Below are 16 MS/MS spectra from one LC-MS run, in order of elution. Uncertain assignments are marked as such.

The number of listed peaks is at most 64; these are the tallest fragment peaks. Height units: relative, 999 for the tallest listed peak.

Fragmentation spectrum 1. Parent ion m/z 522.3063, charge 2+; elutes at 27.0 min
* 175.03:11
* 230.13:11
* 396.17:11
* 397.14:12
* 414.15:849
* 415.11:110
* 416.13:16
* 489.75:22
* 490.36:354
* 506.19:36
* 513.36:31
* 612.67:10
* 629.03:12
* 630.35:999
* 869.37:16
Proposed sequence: (tmt)-SVVDPAAR (fairly high, 90%)
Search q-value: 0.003; Measured neutral mass: 1042.598 Da
Fragment annotation: 630.35: b4; 414.15: y4; 415.11: y4 iso1; 513.36: precursor-H2O^2+; 869.37: b7; 397.14: y4-NH3; 175.03: y1

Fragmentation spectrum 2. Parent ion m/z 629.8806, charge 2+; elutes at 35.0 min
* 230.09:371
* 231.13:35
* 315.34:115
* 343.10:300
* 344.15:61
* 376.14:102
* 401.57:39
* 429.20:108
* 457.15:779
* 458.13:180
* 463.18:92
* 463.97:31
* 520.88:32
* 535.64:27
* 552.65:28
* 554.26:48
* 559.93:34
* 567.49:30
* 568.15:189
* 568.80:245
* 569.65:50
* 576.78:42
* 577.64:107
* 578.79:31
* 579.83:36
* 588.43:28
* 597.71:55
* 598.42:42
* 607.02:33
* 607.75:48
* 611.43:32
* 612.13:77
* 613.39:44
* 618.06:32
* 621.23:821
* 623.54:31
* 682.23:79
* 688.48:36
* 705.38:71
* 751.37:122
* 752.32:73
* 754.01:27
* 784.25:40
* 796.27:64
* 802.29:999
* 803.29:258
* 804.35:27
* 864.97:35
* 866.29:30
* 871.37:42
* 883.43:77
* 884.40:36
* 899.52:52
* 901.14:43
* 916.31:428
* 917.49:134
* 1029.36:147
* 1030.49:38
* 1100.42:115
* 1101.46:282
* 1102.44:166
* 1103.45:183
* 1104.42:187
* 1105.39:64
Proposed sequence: (tmt)-LNPQNSK(tmt) (high, 99%)
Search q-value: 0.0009; Measured neutral mass: 1257.747 Da
Fragment annotation: 802.29: y5; 621.23: precursor-H2O^2+; 457.15: b2; 916.31: y6; 343.10: b1; 803.29: y5 iso1; 458.13: b2 iso1; 917.49: y6 iso1; 429.20: a2; 376.14: y1; 463.18: y2; 682.23: b4; 883.43: b6; 705.38: y4; 796.27: b5; 554.26: b3; 784.25: y5-H2O; 401.57: y5^2+; 884.40: b6 iso1; 866.29: b6-NH3

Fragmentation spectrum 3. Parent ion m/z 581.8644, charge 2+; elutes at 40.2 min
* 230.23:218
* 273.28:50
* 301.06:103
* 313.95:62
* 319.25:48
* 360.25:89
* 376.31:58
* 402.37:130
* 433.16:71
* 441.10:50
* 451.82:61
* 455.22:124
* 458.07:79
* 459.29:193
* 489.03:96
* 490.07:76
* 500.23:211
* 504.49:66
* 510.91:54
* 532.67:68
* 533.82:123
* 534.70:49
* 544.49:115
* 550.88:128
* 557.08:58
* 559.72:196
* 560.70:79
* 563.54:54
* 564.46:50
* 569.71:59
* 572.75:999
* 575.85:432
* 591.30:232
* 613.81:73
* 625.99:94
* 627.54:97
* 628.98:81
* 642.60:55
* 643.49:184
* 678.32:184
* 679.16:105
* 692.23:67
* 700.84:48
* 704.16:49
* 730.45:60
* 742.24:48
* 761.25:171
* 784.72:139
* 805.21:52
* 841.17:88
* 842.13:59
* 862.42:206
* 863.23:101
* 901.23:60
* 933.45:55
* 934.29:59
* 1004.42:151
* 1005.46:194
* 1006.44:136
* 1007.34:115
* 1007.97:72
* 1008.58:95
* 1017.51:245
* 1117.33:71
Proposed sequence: (tmt)-ATGLGTGK(tmt) (high, 99%)
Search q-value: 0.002; Measured neutral mass: 1161.714 Da
Fragment annotation: 572.75: precursor-H2O^2+; 591.30: y4; 862.42: y7; 459.29: b3; 761.25: y6; 402.37: b2; 301.06: b1; 863.23: y7 iso1; 433.16: y2; 730.45: b6; 376.31: y1; 441.10: b3-H2O; 273.28: a1

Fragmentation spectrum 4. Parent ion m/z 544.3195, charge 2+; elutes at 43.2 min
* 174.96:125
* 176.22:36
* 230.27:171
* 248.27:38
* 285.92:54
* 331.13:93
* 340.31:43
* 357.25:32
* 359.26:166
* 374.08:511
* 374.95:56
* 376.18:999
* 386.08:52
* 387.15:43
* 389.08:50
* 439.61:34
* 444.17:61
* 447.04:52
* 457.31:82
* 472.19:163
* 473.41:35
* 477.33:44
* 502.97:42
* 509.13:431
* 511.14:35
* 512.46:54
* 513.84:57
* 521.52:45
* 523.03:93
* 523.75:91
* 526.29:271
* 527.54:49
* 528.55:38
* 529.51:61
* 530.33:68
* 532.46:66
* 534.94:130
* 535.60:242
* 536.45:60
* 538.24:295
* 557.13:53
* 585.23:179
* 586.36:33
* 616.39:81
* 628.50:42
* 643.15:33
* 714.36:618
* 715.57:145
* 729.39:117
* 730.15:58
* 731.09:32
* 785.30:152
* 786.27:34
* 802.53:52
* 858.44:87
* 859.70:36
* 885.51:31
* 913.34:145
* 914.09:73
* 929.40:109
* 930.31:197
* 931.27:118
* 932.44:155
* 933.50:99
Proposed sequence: (tmt)-ELLEAQR (fairly high, 95%)
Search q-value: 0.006; Measured neutral mass: 1086.624 Da
Fragment annotation: 714.36: b4; 374.08: y3; 585.23: b3; 472.19: b2; 785.30: b5; 913.34: b6; 174.96: y1; 729.39: y6; 331.13: a1; 444.17: a2; 374.95: y3 iso1; 786.27: b5 iso1; 586.36: b3 iso1

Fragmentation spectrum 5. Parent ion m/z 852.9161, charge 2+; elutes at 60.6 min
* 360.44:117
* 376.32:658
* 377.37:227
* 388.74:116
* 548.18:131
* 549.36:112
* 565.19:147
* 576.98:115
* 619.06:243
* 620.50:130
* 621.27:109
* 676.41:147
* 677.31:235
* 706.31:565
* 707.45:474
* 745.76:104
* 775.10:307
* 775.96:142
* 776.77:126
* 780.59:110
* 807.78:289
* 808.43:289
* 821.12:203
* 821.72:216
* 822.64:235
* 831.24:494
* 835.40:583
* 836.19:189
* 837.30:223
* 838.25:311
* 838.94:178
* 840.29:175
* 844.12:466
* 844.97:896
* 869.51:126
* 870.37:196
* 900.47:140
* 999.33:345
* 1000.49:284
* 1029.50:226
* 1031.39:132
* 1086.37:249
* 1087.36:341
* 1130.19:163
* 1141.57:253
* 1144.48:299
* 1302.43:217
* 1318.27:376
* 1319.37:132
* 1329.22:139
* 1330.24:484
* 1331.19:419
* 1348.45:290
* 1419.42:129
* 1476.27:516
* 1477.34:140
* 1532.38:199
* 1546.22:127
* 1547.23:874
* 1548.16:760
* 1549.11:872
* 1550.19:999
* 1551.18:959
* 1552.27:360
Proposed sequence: (tmt)-GTC(cam)QC(cam)YSGWK(tmt) (fairly high, 90%)
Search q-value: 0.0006; Measured neutral mass: 1703.818 Da
Fragment annotation: 376.32: y1; 706.31: y4; 844.12: precursor-H2O^2+; 999.33: b6; 1086.37: b7; 619.06: y3; 377.37: y1 iso1; 1029.50: y6; 676.41: b4; 548.18: b3; 869.51: y5

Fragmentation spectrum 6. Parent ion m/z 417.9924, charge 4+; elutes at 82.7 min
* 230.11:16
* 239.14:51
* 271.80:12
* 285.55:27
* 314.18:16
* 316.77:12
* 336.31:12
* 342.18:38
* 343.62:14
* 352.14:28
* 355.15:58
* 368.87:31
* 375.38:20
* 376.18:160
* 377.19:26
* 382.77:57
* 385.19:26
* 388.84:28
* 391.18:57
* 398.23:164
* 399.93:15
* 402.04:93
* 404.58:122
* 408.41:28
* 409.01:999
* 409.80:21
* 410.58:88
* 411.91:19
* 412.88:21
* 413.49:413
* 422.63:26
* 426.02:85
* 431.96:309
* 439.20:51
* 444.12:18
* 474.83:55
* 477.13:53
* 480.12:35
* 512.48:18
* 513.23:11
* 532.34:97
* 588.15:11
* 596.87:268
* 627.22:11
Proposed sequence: (tmt)-IHFHIADETK(tmt) (high, 99%)
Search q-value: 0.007; Measured neutral mass: 1667.940 Da
Fragment annotation: 413.49: precursor-H2O^4+; 431.96: b9^3+; 596.87: b8^2+; 398.23: b8^3+; 376.18: y1; 532.34: b7^2+; 474.83: b6^2+; 477.13: y2; 439.20: b5^2+; 480.12: b2; 377.19: y1 iso1

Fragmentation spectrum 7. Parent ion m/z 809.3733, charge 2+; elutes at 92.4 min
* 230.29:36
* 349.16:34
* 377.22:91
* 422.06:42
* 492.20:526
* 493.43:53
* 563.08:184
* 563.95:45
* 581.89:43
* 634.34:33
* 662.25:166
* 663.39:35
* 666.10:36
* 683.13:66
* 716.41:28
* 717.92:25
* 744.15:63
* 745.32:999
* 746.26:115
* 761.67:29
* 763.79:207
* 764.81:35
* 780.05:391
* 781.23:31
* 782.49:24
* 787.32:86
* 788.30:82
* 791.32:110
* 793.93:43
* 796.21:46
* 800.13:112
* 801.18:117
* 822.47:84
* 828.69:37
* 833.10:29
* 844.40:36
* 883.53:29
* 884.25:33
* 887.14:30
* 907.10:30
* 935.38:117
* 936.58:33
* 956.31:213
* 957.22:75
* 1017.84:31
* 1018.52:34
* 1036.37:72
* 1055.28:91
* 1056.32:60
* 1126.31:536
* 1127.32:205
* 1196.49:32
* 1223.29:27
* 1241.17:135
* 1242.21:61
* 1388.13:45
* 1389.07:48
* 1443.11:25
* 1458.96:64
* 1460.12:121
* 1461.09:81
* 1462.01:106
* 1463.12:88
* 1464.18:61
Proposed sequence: (tmt)-FDAVC(cam)LTC(cam)C(cam)SR (high, 99%)
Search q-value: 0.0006; Measured neutral mass: 1616.732 Da
Fragment annotation: 1126.31: y9; 492.20: b2; 956.31: y7; 1127.32: y9 iso1; 563.08: b3; 662.25: b4; 1241.17: y10; 801.18: precursor-NH3^2+; 935.38: b6; 800.13: precursor-H2O^2+; 1055.28: y8; 377.22: b1; 822.47: b5; 957.22: y7 iso1; 1036.37: b7; 683.13: y5; 1242.21: y10 iso1; 1056.32: y8 iso1; 796.21: y6; 563.95: b3 iso1; 422.06: y3; 666.10: y5-NH3; 663.39: b4 iso1; 349.16: a1; 1018.52: b7-H2O; 634.34: a4; 1196.49: b8; 1223.29: y10-H2O

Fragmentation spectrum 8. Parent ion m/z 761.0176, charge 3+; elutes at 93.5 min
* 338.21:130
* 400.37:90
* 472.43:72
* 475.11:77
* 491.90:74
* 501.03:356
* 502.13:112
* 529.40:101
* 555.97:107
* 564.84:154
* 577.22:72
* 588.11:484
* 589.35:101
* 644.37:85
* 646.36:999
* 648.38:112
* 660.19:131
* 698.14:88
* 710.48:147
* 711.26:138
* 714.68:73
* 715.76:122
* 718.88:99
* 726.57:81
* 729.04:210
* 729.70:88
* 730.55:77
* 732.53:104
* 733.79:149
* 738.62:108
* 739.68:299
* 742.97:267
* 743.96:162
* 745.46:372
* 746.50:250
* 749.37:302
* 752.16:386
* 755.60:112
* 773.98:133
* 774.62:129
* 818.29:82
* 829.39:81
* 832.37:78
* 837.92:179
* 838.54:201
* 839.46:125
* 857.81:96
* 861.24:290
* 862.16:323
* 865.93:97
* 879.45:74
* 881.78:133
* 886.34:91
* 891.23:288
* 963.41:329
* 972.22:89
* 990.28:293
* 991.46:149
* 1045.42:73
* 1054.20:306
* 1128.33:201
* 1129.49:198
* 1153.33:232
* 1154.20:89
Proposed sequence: (tmt)-GLEDNQGGQYESWSYYR (high, 99%)
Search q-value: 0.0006; Measured neutral mass: 2280.031 Da
Fragment annotation: 646.36: b10^2+; 588.11: y4; 745.46: b12-H2O^2+; 501.03: y3; 963.41: b15-H2O^2+; 1054.20: b16^2+; 990.28: y7; 861.24: y6; 891.23: b14^2+; 1153.33: y8; 1128.33: b9; 564.84: b9^2+; 991.46: y7 iso1; 881.78: b14-H2O^2+; 502.13: y3 iso1; 886.34: b6; 972.22: b15^2+ or y7-H2O; 1154.20: y8 iso1; 698.14: y11^2+; 577.22: y8^2+

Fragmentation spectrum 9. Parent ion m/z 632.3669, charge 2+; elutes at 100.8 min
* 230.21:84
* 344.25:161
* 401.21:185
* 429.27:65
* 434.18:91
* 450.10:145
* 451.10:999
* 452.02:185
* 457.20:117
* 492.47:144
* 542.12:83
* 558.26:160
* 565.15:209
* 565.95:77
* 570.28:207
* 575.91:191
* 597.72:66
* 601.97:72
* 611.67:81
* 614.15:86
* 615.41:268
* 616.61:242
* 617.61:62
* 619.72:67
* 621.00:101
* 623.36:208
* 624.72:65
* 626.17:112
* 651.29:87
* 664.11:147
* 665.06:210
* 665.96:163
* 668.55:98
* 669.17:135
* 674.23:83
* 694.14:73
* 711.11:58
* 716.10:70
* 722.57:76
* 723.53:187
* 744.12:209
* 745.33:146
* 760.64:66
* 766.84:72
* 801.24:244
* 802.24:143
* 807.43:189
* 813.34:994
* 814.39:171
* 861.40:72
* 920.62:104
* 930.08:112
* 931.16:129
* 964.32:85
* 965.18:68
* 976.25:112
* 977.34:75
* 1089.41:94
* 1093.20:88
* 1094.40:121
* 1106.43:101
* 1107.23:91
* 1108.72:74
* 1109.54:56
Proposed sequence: (tmt)-NIIQDYIR (high, 99%)
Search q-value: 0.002; Measured neutral mass: 1262.719 Da
Fragment annotation: 451.10: y3; 813.34: b5; 623.36: precursor-H2O^2+; 570.28: b3; 807.43: y6; 452.02: y3 iso1; 814.39: b5 iso1; 344.25: b1; 457.20: b2; 976.25: b6; 920.62: y7; 1089.41: b7; 434.18: y3-NH3; 542.12: a3; 977.34: b6 iso1; 694.14: y5; 429.27: a2

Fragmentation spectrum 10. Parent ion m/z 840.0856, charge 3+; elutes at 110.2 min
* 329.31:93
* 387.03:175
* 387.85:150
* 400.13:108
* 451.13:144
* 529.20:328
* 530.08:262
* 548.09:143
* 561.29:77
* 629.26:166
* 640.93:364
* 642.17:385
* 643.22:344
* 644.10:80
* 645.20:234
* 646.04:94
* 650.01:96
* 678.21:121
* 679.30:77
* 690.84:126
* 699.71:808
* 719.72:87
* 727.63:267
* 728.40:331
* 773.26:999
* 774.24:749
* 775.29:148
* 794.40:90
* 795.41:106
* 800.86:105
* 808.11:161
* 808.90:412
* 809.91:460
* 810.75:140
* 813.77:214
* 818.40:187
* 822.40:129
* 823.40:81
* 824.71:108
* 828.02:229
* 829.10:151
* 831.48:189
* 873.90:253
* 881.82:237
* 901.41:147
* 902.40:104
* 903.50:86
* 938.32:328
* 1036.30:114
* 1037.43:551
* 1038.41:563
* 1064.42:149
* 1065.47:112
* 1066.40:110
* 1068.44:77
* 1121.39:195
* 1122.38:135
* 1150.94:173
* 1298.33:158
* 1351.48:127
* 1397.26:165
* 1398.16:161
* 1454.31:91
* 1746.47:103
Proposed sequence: (tmt)-ALM(ox)MESGTTMVGYQPQGDK(tmt) (low, 55%); or (tmt)-ALMM(ox)ESGTTMVGYQPQGDK(tmt) (low, 40%)
Positional isomers that this scan does not fully resolve.
Measured neutral mass: 2517.235 Da
Fragment annotation for the first candidate: 773.26: y5; 699.71: b11^2+; 640.93: b10-H2O^2+; 873.90: b14^2+; 1121.39: y8; 1064.42: y7; 901.41: y6; 548.09: y3; 1122.38: y8 iso1; 1065.47: y7 iso1; 902.40: y6 iso1; 650.01: b10^2+; 561.29: b3

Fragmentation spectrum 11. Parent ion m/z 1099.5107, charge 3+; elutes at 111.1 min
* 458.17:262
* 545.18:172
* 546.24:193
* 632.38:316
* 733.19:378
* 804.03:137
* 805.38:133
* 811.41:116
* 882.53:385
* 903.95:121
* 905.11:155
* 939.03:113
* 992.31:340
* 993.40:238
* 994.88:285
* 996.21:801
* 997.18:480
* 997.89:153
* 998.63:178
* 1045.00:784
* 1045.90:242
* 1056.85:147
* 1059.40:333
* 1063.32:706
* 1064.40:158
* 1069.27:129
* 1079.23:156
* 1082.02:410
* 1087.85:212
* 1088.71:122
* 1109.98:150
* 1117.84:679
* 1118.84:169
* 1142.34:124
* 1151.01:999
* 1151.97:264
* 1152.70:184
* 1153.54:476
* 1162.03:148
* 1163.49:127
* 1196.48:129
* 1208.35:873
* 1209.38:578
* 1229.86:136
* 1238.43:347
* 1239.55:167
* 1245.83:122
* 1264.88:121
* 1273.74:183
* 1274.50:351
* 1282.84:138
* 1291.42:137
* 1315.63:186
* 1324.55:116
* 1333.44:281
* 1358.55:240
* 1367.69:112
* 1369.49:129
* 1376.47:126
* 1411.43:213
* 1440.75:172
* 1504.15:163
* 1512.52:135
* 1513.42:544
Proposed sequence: (tmt)-TFSDMANPDPDGSQNSLQVASTATSSGEPR (fairly high, 90%)
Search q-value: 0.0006; Measured neutral mass: 3295.510 Da
Fragment annotation: 1151.01: y23^2+; 1208.35: b9 or y24^2+; 996.21: b7 or y20^2+; 1045.00: y21^2+; 1063.32: y11; 1117.84: b19^2+; 1513.42: b28^2+; 882.53: b6; 733.19: y7; 992.31: y10; 632.38: y6; 994.88: b17-H2O^2+; 1333.44: b24^2+; 458.17: y4; 993.40: y10 iso1; 545.18: y5; 1504.15: b28-H2O^2+; 1064.40: y11 iso1; 905.11: y9; 1282.84: b23^2+; 804.03: y8; 1196.48: b21^2+; 1376.47: b25^2+; 903.95: b15^2+; 811.41: b5; 939.03: y19^2+; 1367.69: b25-H2O^2+

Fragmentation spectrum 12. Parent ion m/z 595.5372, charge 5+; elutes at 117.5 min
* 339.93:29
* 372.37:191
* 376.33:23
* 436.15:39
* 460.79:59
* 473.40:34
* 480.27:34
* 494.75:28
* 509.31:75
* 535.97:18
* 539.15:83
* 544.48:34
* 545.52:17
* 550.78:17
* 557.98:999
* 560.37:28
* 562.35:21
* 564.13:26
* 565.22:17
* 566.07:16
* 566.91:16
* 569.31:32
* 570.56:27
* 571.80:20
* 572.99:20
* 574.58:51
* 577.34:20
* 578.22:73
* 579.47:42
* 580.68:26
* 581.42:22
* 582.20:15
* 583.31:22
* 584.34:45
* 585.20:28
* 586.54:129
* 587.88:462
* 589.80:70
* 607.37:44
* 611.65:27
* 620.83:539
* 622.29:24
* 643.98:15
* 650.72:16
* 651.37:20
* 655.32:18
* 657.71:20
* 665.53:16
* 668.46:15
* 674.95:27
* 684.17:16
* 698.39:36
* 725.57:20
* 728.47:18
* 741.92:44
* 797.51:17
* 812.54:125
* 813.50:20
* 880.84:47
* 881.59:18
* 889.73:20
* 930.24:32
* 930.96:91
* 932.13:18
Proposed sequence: (tmt)-ELSREDLDLPPEHVPPPPRPPK(tmt) (fairly high, 90%)
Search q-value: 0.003; Measured neutral mass: 2972.650 Da
Fragment annotation: 557.98: y8^2+; 620.83: b14^3+; 587.88: b13^3+; 812.54: b12^2+; 930.96: b14^2+; 698.39: b4-NH3; 473.40: y2; 376.33: y1

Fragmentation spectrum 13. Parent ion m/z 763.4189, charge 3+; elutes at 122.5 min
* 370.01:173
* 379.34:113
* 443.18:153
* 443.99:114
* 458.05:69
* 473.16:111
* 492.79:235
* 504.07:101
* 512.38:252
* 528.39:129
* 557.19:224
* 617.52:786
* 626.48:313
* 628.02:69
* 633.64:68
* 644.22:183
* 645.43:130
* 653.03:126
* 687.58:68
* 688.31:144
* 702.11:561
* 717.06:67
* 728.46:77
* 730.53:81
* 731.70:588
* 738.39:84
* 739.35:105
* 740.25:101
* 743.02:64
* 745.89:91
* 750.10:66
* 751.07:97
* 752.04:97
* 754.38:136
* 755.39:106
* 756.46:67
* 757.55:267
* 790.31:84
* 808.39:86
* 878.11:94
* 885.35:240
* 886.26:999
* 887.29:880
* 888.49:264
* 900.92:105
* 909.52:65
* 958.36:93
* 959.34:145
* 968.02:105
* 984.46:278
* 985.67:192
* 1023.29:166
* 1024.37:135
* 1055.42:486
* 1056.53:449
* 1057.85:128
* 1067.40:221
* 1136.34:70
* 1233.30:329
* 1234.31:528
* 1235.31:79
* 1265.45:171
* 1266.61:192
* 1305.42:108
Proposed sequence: (tmt)-DIVSLQVAPLHPC(cam)QQPTR (high, 99%)
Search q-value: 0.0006; Measured neutral mass: 2287.235 Da
Fragment annotation: 886.26: y7; 617.52: y10^2+; 702.11: b11^2+ or y12^2+; 1055.42: b8; 1233.30: y10; 984.46: b7; 885.35: b6; 557.19: b3; 644.22: b4; 1023.29: y8; 1024.37: y8 iso1; 739.35: b5-H2O; 958.36: b15^2+; 1136.34: y9; 458.05: b2; 750.10: b12^2+

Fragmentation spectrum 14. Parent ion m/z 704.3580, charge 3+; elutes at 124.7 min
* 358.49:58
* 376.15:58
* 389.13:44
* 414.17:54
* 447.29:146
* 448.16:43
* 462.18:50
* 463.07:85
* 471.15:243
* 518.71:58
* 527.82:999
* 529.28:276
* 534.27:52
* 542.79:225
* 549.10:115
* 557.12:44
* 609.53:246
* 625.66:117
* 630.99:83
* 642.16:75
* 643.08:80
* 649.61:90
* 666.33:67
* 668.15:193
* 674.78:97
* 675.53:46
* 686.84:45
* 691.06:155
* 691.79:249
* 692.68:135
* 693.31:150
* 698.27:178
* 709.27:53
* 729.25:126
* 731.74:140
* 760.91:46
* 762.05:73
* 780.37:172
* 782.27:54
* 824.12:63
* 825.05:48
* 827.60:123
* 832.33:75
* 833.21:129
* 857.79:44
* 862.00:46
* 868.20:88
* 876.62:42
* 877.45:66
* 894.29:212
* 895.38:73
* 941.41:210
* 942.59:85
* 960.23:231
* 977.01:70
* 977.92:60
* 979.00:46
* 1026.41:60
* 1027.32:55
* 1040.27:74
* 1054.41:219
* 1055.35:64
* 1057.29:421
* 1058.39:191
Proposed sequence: (tmt)-LALDGQNIYNAC(cam)C(cam)TLR (high, 99%)
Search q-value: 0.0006; Measured neutral mass: 2110.052 Da
Fragment annotation: 527.82: b8^2+; 1057.29: y8; 529.28: y8^2+; 609.53: b9^2+; 1054.41: b8; 894.29: y7; 941.41: b7; 1058.39: y8 iso1; 780.37: y6; 549.10: y4; 942.59: b7 iso1; 642.16: b4; 895.38: y7 iso1; 666.33: b10^2+; 1055.35: b8 iso1; 414.17: b2; 709.27: y5; 862.00: b13^2+; 389.13: y3

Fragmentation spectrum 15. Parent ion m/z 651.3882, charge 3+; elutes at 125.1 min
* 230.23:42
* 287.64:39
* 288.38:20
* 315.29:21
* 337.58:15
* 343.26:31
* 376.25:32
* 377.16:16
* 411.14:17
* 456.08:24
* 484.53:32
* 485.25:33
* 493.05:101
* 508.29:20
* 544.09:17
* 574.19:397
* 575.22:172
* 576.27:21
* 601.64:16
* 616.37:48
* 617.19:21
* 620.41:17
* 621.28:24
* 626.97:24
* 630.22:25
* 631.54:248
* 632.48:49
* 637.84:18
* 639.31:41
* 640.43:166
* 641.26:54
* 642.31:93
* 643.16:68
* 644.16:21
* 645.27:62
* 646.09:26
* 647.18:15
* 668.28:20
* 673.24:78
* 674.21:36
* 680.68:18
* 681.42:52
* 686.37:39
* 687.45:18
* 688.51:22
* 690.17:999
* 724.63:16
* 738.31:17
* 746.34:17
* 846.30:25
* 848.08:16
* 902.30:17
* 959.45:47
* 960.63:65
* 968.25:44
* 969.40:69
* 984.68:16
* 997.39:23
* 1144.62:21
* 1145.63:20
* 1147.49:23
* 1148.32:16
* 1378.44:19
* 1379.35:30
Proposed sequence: (tmt)-LSPDPQTPTLVPTK(tmt) (fairly high, 90%)
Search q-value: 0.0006; Measured neutral mass: 1951.143 Da
Fragment annotation: 690.17: b11^2+; 574.19: y3; 631.54: b10-H2O^2+; 575.22: y3 iso1; 640.43: b10^2+; 493.05: y7^2+; 642.31: b4; 673.24: y4; 968.25: b7; 287.64: y3^2+; 674.21: y4 iso1; 376.25: y1; 343.26: b1

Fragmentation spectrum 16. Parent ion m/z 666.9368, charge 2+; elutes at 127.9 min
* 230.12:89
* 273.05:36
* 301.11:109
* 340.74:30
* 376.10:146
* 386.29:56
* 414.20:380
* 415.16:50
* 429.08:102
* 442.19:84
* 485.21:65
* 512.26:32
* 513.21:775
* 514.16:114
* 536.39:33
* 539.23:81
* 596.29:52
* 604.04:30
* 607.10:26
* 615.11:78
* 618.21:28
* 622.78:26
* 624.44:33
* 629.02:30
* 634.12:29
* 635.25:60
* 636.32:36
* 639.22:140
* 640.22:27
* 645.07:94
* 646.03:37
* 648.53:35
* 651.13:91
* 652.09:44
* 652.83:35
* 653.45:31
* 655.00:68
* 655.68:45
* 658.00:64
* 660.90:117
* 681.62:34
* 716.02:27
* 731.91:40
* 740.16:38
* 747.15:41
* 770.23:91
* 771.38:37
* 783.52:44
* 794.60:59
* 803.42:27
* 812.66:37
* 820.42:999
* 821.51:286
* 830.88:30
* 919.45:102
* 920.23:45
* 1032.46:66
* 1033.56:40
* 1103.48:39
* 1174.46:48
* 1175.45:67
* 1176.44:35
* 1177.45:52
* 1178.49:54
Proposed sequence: (tmt)-ALVPALYK(tmt) (fairly high, 95%)
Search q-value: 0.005; Measured neutral mass: 1331.859 Da
Fragment annotation: 820.42: y5; 513.21: b3; 414.20: b2; 821.51: y5 iso1; 376.10: y1; 514.16: b3 iso1; 301.11: b1; 919.45: y6; 539.23: y2; 485.21: a3; 635.25: y3-NH3; 386.29: a2; 415.16: b2 iso1; 273.05: a1; 803.42: y5-NH3

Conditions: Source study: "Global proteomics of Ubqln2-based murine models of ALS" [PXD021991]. The study covers Homo sapiens and Mus musculus. Sample details: material: hippocampus; tmt channels: Ubqln2 knockout and wild type littermates mixed; method: TMT10-plex SPS-MS3, Orbitrap Fusion; fraction: 11. Cleavage enzyme: trypsin. The method of fragmentation was CID. The fragment scans are low resolution (about ±0.5 m/z).